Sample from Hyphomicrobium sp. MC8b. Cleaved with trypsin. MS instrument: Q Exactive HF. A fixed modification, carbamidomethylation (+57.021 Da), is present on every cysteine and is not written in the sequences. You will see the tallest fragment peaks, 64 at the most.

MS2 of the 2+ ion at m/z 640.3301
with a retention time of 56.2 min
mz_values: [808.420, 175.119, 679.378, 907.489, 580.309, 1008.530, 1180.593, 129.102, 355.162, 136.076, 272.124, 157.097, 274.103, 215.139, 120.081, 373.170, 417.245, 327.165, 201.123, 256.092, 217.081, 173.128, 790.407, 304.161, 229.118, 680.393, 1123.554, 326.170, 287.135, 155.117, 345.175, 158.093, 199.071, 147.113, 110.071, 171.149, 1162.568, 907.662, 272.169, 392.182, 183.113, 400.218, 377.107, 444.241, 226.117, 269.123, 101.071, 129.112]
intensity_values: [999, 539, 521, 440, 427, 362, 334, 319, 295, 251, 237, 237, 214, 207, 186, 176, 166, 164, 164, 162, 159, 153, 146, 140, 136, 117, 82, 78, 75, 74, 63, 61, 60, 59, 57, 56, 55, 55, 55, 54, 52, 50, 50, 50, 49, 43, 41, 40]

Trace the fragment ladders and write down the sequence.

The uncharged mass of the precursor at m/z 640.3301 (2+) is 1278.646 Da.

y series, C-terminal end first, starting from the mass of water plus a proton (19.018):
y1 175.119: +156.101 = R
y2 304.161: +129.042 = E
y3 417.245: +113.084 = L/I
y4 580.309: +163.064 = Y
y5 679.378: +99.069 = V
y6 808.420: +129.042 = E
y7 907.489: +99.069 = V
y8 1008.530: +101.041 = T
y9 1123.554: +115.024 = D
y10 1180.593: +57.039 = G
Mass difference, last y ion to MH+: 99.06 = V

b series, N-terminal residue first, counted from a proton (1.007):
b? 157.097: +156.090 = maybe R, or G + V; order not shown
b? 272.124: +115.027 = D
b? 373.170: +101.046 = T

Matched peptide: VGDTVEVYLER. Calculated mass: 1278.646 Da. Caveat: nothing in these steps tells L from I.

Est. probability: 0.99
Fragment annotation: 129.102 [a2], 136.076 [Y immonium], 157.097 [b2], 158.093 [y1-NH3], 173.128 [TV-CO internal], 175.119 [y1], 183.113 [TV-H2O internal], 199.071 [DT-H2O internal], 201.123 [TV internal], 217.081 [DT internal], 229.118 [VE internal], 256.092 [GDT-H2O internal], 272.124 [b3], 274.103 [GDT internal], 287.135 [y2-NH3], 304.161 [y2], 345.175 [a4], 355.162 [b4-H2O], 373.170 [b4], 392.182 [EVY internal], 400.218 [y3-NH3], 417.245 [y3], 580.309 [y4], 679.378 [y5], 790.407 [y6-H2O], 808.420 [y6], 907.489 [y7], 1008.530 [y8], 1123.554 [y9], 1162.568 [y10-H2O], 1180.593 [y10]